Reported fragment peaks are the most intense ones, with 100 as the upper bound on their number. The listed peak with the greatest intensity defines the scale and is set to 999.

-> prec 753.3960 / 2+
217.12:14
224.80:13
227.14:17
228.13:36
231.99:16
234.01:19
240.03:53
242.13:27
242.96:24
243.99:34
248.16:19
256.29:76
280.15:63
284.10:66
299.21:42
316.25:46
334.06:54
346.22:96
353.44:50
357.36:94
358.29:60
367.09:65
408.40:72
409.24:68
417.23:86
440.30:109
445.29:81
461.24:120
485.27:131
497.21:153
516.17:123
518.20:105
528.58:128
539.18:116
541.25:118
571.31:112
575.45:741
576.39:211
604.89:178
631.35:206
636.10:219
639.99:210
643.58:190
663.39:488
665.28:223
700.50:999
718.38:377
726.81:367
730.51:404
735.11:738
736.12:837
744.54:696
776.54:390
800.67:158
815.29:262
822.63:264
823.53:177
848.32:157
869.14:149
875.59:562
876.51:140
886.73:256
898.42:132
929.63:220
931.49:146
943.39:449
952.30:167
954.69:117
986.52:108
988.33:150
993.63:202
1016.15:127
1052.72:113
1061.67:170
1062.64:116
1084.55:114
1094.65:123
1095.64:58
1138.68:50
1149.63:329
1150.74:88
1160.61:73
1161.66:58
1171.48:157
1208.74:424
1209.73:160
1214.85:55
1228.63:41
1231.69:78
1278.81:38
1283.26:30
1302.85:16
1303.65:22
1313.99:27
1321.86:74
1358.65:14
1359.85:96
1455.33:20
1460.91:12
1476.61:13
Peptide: SPIFE(cam)VLSDDAKK (probable)
Chemical formula: C67H108N16O23; Calculated mass: 1504.7773 Da; Precursor mass error: +0.1 ppm; Explained intensity: 30%; Backbone bonds with an ion: 11 of 12; Protein match: Actin-like protein ARP9 (ARP9, Q05123); Protein's organism: Saccharomyces cerevisiae; Residues whose order the peaks leave open: S1-P2
Interpreted peaks:
346.22: y3
461.24: y4
576.39: y5
663.39: y6
776.54: y7
875.59: y8
1061.67: y9
1208.74: y10
604.89: y10++
1321.86: y11
445.29: b4
631.35: b5
730.51: b6
1160.61: b10
1231.69: b11
1359.85: b12
280.15: b3-H2O
744.54: precursor-H2O++
876.51: y8 iso1
1062.64: y9 iso1
1161.66: b10 iso1
1209.73: y10 iso1

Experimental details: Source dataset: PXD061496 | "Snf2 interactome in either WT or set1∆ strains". The sample was obtained from Saccharomyces cerevisiae. Recorded for this sample: material: Snf2-GFP affinity purification; extract: GFP nanobody pull-down, in-gel trypsin digest. The enzyme used for digestion was trypsin. The spectra were recorded on Orbitrap Fusion. Fragment tolerance: 0.5 m/z.